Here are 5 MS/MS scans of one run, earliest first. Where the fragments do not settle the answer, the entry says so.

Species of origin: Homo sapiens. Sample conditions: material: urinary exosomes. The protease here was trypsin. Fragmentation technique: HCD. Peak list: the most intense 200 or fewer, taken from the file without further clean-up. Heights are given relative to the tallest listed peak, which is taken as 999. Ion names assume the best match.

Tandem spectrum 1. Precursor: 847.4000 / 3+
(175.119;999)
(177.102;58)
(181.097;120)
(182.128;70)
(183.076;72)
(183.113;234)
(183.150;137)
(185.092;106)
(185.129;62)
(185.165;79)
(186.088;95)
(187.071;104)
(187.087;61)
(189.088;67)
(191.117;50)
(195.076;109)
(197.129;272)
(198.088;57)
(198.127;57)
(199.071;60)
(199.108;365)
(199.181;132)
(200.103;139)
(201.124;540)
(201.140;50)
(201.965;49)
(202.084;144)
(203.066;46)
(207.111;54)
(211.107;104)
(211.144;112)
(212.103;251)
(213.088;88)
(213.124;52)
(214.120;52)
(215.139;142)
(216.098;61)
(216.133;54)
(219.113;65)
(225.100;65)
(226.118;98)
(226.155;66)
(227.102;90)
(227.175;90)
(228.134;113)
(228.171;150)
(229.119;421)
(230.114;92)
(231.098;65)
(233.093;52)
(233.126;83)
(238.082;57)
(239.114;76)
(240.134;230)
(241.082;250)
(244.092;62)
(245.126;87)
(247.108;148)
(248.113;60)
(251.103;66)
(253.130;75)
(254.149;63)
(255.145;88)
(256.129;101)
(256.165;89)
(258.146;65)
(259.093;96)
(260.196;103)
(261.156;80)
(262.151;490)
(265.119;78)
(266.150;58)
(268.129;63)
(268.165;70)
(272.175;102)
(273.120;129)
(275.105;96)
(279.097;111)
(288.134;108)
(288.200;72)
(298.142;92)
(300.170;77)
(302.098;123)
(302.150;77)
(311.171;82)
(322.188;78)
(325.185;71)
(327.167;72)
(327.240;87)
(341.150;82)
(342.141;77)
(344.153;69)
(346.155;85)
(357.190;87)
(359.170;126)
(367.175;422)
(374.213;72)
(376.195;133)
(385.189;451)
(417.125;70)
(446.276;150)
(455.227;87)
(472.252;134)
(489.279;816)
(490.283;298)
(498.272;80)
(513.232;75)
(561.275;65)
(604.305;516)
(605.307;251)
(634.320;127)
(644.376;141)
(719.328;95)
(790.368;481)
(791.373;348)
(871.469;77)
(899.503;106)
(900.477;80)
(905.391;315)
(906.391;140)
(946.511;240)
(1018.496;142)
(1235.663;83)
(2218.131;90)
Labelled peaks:
y1 +R: 175.119
y2 +S: 262.151
y3 +N: 376.195
y4 +I: 489.279
y5 +D: 604.305
y6 +D: 719.328
y7 +A: 790.368
y8 +D: 905.391
b2 +VK: 228.171
b3 +V: 327.240
y2-NH3: 245.126
y3-NH3: 359.170
y4-NH3: 472.252
b2-NH3: 211.144
internal DAD: 302.098
internal DADD: 417.125
y4+i: 490.283
y5+i: 605.307
y7+i: 791.373
y8+i: 906.391
Likeliest peptide: VKVWTSGQ(deam)VEEYDLDADDINSR (low); or VKVWTSGQVEEYDLDADDINSR as its M+1 isotope (low)
A deamidated peptide is hard to tell from a heavier isotope of the unmodified one.

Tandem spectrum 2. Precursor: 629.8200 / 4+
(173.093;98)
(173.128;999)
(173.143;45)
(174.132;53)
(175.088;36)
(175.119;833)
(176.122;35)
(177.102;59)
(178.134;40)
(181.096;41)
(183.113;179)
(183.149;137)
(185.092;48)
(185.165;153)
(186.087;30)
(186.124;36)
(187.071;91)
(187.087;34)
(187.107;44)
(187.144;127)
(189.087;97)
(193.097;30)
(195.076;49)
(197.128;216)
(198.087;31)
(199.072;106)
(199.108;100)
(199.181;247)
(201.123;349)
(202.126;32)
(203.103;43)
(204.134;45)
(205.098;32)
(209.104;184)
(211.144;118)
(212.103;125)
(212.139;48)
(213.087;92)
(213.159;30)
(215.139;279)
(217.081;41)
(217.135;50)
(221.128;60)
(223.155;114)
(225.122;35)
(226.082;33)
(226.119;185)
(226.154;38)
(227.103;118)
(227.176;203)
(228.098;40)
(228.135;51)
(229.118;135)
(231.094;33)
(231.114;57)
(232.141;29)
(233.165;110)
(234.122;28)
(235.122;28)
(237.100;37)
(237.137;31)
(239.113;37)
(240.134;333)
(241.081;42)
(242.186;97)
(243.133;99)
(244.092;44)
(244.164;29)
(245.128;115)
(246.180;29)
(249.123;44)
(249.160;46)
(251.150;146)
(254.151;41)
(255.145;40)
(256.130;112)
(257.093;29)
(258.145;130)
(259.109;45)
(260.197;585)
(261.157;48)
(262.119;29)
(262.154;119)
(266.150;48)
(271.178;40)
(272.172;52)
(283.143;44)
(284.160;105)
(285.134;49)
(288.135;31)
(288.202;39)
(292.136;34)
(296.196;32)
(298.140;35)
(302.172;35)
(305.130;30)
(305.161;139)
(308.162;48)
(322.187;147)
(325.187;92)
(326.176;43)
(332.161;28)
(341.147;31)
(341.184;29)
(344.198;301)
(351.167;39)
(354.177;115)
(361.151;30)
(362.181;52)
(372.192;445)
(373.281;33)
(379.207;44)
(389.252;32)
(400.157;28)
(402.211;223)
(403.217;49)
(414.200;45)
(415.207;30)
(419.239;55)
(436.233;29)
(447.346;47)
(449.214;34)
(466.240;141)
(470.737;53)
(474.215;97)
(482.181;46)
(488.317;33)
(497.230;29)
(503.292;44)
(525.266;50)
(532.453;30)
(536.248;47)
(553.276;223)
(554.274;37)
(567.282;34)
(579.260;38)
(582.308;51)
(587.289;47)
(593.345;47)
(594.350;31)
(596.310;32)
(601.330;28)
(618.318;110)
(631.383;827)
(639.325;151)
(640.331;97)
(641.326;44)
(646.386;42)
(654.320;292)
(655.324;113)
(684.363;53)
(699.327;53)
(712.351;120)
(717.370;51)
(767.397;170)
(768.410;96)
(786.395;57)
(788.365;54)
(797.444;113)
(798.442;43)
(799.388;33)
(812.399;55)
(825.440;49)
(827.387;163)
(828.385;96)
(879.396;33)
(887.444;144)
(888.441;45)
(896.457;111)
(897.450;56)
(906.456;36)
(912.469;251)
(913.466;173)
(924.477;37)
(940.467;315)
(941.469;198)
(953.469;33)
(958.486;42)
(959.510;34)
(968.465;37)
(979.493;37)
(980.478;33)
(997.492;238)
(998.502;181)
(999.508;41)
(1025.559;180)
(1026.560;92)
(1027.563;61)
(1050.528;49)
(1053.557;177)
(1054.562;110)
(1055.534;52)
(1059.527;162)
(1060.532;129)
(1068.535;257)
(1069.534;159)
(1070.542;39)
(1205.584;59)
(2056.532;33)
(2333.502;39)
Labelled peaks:
y1 +R: 175.119
y2 +F: 322.187
y3 +G: 379.207
y4 +S: 466.240
y5 +S: 553.276
y6 +T: 654.320
y7 +I: 767.397
y8 +E: 896.457
y9 +T: 997.492
y10 +A: 1068.535
y11 +H: 1205.584
y17²⁺: 980.478
b3 +GSI: 258.145
y2-NH3: 305.161
y3-NH3: 362.181
y4-NH3: 449.214
y5-NH3: 536.248
y9-H2O: 979.493
y10-H2O: 1050.528
y16-NH3²⁺: 906.456
b3-H2O: 240.134
internal ITS-H2O: 284.160
internal ITS: 302.172
internal DAMR: 474.215
y1+i: 176.122
y5+i: 554.274
y6+i: 655.324
y9+i: 998.502
y9+2i: 999.508
y10+i: 1069.534
y10+2i: 1070.542
Likeliest peptide: GSILDAMRPQQ(deam)LHATEITSSGFR (low); or GSILDAMRPQ(deam)QLHATEITSSGFR (low); or GSILDAMRPQQLHATEITSSGFR as its M+1 isotope (very low)

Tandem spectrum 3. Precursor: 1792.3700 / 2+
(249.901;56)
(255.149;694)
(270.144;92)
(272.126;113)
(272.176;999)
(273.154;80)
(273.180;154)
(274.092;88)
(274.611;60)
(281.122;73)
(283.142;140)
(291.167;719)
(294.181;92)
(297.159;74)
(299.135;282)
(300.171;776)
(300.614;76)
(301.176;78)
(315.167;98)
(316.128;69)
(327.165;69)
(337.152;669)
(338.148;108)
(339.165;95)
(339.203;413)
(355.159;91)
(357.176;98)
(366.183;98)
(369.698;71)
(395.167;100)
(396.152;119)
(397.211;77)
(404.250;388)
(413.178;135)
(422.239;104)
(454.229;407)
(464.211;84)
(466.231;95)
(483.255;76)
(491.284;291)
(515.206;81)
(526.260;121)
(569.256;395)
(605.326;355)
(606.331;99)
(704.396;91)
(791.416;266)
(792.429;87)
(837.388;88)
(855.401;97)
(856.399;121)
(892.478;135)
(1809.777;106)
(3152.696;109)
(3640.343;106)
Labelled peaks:
y3 +GSK: 291.167
y4 +L: 404.250
y5 +S: 491.284
y6 +N: 605.326
y7 +V: 704.396
y8 +S: 791.416
y9 +T: 892.478
b2 +WL: 300.171
y3-H2O: 273.154
a2: 272.176
internal AEA: 272.126
internal PNS: 299.135
internal SNL: 315.167
internal NSN: 316.128
internal EPQ-H2O: 337.152
internal PQI: 339.203
internal EPQ: 355.159
internal QID: 357.176
internal PNSN: 413.178
internal VEPQ: 454.229
internal PNSNL: 526.260
internal PQIDD: 569.256
a2+i: 273.180
b2+i: 301.176
y6+i: 606.331
Likeliest peptide: WLVEPQIDDPNSNLEEAIN(deam)EAEAITSVNSLGSK (very low); or WLVEPQIDDPNSN(deam)LEEAINEAEAITSVNSLGSK (very low); or WLVEPQIDDPN(deam)SNLEEAINEAEAITSVNSLGSK (very low); or WLVEPQ(deam)IDDPNSNLEEAINEAEAITSVNSLGSK (very low)
The doubt is over which residue is modified.

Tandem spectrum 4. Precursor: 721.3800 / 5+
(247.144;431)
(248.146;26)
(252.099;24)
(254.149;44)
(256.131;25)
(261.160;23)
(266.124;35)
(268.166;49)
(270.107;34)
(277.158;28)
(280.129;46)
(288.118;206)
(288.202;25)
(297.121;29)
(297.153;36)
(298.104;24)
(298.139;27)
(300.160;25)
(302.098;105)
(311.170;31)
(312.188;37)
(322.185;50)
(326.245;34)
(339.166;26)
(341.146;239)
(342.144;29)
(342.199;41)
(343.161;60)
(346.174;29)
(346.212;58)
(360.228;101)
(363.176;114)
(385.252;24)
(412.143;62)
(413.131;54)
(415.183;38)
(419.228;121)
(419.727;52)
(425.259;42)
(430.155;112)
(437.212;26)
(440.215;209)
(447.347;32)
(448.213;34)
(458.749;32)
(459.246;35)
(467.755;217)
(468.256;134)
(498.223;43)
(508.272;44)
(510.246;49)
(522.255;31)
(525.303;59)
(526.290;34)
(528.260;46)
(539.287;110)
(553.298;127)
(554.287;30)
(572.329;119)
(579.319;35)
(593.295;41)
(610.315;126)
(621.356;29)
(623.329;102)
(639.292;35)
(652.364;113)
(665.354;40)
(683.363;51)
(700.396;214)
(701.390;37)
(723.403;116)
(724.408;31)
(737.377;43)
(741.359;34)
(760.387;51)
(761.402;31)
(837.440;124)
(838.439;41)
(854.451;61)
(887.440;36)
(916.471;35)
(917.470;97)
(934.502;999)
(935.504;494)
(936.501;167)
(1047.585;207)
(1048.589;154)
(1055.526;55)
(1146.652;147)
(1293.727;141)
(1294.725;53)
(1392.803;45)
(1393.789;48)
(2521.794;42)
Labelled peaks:
y3 +IHR: 425.259
y4 +F: 572.329
y5 +Q: 700.396
y6 +H: 837.440
y6²⁺: 419.228
y7 +P: 934.502
y7²⁺: 467.755
y8 +I: 1047.585
y9 +V: 1146.652
y10 +F: 1293.727
y11 +V: 1392.803
b5: 553.298
b6 +V: 652.364
b7 +A: 723.403
b8 +M: 854.451
b10 +SN: 1055.526
y5-NH3: 683.363
y7-NH3: 917.470
y7-NH3²⁺: 459.246
b4-NH3: 437.212
a3: 312.188
a5: 525.303
internal VF: 247.144
internal FI: 261.160
internal HQ: 266.124
internal SEA-H2O: 270.107
internal SEA: 288.118
internal DAD: 302.098
internal LLV: 326.245
internal PEN: 341.146
internal ENV: 343.161
internal VFV: 346.212
internal LVF: 360.228
internal PHQ: 363.176
internal AVQ(deam)D: 415.183
internal PENV: 440.215
internal PHQF: 510.246
internal PENVV: 539.287
internal PHQFI: 623.329
internal PHQFIH: 760.387
internal VF+i: 248.146
y6²⁺+i: 419.727
y7²⁺+i: 468.256
b7+i: 724.408
y6+i: 838.439
y7+i: 935.504
y7+2i: 936.501
y8+i: 1048.589
y10+i: 1294.725
Likeliest peptide: LPENVVAMSNLSEAVQ(deam)DADLLVFVIPHQFIHR (low); or LPENVVAMSNLSEAVQDADLLVFVIPHQFIHR as its M+1 isotope (very low); or LPENVVAMSN(deam)LSEAVQDADLLVFVIPHQFIHR (very low)

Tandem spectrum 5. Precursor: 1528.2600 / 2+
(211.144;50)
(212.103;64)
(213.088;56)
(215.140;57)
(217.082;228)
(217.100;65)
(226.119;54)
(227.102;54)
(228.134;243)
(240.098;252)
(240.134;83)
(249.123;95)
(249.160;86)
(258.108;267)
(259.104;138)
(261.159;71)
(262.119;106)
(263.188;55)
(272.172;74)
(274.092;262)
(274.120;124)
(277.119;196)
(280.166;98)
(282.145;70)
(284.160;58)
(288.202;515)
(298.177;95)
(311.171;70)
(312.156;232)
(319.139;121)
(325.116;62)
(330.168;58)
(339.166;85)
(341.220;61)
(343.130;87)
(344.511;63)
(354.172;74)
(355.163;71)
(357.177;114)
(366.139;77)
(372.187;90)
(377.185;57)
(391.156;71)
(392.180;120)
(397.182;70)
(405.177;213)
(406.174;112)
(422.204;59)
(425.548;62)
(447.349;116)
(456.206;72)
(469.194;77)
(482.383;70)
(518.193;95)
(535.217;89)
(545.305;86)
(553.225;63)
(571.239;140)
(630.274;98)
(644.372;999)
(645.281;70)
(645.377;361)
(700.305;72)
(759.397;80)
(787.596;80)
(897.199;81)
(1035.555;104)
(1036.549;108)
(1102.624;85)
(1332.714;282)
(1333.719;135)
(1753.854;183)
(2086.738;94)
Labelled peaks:
y2 +LR: 288.202
y4 +QE: 545.305
y5 +V: 644.372
y6 +D: 759.397
y8 +LY: 1035.555
y11 +PTV: 1332.714
b2 +SE: 217.082
b3 +L: 330.168
b3-H2O: 312.156
b5-H2O: 456.206
b6-NH3: 571.239
internal SGN: 259.104
internal PTV-H2O: 280.166
internal PTV: 298.177
internal GNF: 319.139
internal EQV-H2O: 339.166
internal QVI: 341.220
internal EQV: 357.177
internal LSGN: 372.187
internal LYD: 392.180
internal FEQ: 405.177
internal SGNF: 406.174
y5+i: 645.377
y8+i: 1036.549
y11+i: 1333.719
Likeliest peptide: SELSGNFEQVIVGMMTPTVLYDVQELR (fairly high)
Calculated mass: 3054.5042 Da